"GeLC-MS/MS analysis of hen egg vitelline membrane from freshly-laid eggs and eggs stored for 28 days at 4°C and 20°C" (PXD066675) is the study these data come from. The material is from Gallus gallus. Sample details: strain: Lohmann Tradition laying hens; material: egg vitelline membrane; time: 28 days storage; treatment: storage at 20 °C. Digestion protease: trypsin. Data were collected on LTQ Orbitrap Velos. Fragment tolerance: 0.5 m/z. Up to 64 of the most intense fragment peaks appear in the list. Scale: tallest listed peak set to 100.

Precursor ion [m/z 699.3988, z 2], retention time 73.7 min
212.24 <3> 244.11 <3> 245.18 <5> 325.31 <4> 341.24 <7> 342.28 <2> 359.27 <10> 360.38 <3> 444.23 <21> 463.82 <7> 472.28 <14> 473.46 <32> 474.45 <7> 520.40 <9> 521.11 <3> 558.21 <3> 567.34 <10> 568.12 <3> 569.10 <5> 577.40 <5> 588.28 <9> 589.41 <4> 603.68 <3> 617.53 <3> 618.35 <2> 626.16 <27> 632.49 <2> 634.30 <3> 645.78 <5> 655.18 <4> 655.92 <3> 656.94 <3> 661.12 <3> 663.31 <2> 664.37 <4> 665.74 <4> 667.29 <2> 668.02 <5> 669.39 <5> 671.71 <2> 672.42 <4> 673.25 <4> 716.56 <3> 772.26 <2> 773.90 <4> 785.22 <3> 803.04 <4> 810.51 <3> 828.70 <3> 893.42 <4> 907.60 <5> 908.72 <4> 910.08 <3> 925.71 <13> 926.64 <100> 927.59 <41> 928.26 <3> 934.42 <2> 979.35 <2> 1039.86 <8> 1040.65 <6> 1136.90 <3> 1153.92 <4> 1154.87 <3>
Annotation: y4 473.46; y5 +D 588.28; y6 +K 716.56; y8 +PL 926.64; y9 +I 1039.86; y9^2+ 520.40; y11^2+ +PN 626.16; b2 +FP 245.18; b3 +N 359.27; b4 +I 472.28; b7 +PLK 810.51; b8 +D 925.71; b3-H2O 341.24; b8-H2O 907.60; a4 444.23; y4 13C 474.45; y5 13C 589.41; y8 13C 927.59
Interpretation: FPNIPLKDLGQR
ID confidence: 99%
Formula: C64H104N18O17; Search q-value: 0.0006; Neutral mass: 1396.783 Da